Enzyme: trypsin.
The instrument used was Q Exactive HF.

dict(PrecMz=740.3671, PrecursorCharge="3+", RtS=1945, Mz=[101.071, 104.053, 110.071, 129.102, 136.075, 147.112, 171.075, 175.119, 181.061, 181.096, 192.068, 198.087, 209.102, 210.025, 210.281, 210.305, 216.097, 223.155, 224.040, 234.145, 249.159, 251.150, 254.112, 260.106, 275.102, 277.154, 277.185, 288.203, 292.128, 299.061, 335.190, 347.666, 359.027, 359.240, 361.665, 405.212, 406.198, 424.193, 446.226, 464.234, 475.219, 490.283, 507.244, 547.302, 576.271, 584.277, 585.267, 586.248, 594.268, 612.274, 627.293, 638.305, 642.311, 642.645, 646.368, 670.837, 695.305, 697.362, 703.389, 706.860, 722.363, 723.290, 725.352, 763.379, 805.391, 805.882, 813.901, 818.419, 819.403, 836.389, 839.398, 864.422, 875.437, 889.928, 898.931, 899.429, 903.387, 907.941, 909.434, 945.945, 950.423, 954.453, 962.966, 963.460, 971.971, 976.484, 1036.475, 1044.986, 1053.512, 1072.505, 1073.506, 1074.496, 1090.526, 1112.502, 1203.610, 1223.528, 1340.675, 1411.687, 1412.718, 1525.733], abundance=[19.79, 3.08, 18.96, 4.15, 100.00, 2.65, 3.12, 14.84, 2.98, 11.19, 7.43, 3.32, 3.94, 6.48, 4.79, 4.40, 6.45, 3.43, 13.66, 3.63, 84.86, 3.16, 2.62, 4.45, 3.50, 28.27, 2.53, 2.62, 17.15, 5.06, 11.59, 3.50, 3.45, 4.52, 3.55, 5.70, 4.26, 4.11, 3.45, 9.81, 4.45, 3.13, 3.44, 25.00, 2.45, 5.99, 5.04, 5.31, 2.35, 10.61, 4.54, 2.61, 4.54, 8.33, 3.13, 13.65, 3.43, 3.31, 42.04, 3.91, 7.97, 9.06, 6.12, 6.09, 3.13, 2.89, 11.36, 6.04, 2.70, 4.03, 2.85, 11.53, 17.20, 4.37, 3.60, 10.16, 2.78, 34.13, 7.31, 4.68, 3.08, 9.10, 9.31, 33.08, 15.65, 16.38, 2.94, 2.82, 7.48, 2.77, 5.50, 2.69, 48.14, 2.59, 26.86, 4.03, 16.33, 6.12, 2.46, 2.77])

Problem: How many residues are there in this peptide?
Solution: Residue count: 21.

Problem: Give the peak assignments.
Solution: 175.119 = y1 +R | 288.203 = y2 +L | 359.240 = y3 +A | 490.283 = y4 +M | 547.302 = y5 +G | 646.368 = y6 +V | 703.389 = y7 +G | 818.419 = y8 +D | 875.437 = y9 +G | 976.484 = y10 +T | 1090.526 = y11 +N | 1203.610 = y12 +I | 1340.675 = y13 +H | 670.837 = y13^2 | 1525.733 = y15 +NA | 763.379 = y15^2 | 813.901 = y16^2 +T | 864.422 = y17^2 +T | 907.941 = y18^2 +S | 971.971 = y19^2 +Q | 1053.512 = y20^2 +Y | 277.154 = b2 +IY | 405.212 = b3 +Q | 1072.505 = y11-H2O | 1073.506 = y11-NH3 | 805.391 = y16-NH3^2 | 898.931 = y18-H2O^2 | 899.429 = y18-NH3^2 | 962.966 = y19-H2O^2 | 963.460 = y19-NH3^2 | 1044.986 = y20-NH3^2 | 475.219 = b4-NH3 | 576.271 = b5-NH3 | 249.159 = a2 | 198.087 = internal QS-H2O | 209.102 = internal AH | 216.097 = internal QS | 223.155 = internal HI-CO | 251.150 = internal HI | 260.106 = internal GMA | 292.128 = internal YQ | 424.193 = internal TNAH | 101.071 = immonium Q | 104.053 = immonium M | 110.071 = immonium H | 136.075 = immonium Y

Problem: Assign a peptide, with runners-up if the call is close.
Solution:
1) IYQSTTNAHINTGDGVGMALR - 0.99

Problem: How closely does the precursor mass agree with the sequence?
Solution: Since the calculated m/z is 740.3673, the error works out to -0.3 ppm.

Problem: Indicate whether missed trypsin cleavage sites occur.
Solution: Missed sites: 0.

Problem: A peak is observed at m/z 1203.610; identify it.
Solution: Peak at m/z 1203.610, assigned y12: the last 12 residues (INTGDGVGMALR), charge 1+.

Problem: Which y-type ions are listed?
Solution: y1, y2, y3, y4, y5, y6, y7, y8, y9, y10, y11, y12, y13, y15, y16, y17, y18, y19 and y20.